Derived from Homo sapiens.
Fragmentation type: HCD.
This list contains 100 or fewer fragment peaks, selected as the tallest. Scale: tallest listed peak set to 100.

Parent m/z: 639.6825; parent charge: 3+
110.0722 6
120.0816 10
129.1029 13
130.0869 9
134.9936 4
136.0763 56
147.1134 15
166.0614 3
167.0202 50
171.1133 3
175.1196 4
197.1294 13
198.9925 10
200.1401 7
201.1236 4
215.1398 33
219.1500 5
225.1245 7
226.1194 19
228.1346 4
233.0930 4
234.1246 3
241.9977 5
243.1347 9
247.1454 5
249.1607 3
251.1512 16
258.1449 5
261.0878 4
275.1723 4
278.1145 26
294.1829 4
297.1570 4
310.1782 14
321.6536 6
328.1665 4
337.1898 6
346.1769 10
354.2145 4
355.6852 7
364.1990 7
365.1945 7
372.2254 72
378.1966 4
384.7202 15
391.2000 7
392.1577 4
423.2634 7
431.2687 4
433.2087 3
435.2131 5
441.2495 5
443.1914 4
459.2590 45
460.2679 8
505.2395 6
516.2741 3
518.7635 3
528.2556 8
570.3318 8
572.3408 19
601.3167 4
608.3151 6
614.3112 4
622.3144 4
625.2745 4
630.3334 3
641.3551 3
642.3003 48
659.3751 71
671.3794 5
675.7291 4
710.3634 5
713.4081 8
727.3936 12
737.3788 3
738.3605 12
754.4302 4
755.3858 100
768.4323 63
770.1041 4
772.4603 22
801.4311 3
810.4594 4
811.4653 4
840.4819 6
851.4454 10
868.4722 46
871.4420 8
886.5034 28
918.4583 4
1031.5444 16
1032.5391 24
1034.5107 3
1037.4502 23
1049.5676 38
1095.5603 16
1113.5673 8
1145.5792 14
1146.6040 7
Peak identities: 147.1134 y1 +K | 275.1723 y2 +Q | 372.2254 y3 +P | 459.2590 y4 +S | 572.3408 y5 +L | 659.3751 y6 +S | 772.4603 y7 +L | 886.5034 y8 +N | 1049.5676 y9 +Y | 251.1512 b2 +IH | 365.1945 b3 +N | 528.2556 b4 +Y | 642.3003 b5 +N | 321.6536 b5++ | 755.3858 b6 +L | 378.1966 b6++ | 868.4722 b7 +I | 1031.5444 b8 +Y | 516.2741 b8++ | 1145.5792 b9 +N | 129.1029 y1-H2O | 130.0869 y1-NH3 | 258.1449 y2-NH3 | 354.2145 y3-H2O | 441.2495 y4-H2O | 1032.5391 y9-NH3 | 625.2745 b5-NH3 | 737.3788 b6-H2O | 738.3605 b6-NH3 | 851.4454 b7-NH3 | 614.3112 a5 | 727.3936 a6 | 840.4819 a7 | 200.1401 int(NL-CO) | 201.1236 int(LS) | 226.1194 int(PQ) | 228.1346 int(NL) | 278.1145 int(NY) | 391.2000 int(YNL) | 392.1577 int(NYN) | 505.2395 int(NYNL) | 110.0722 H immonium | 136.0763 Y immonium
Rank 1: IHNYNLIYNLSLSPQK (prob. 0.99)
Modifications: none; Elemental formula: C88H137N23O25; Explained intensity: 63%; Protein: Uncharacterized protein C1orf87 (C1orf87, Q8N0U7); Protein positions: 505-520; Species: Homo sapiens; Observed mass: 1916.026 Da; Stretches of unproven order: I1-H2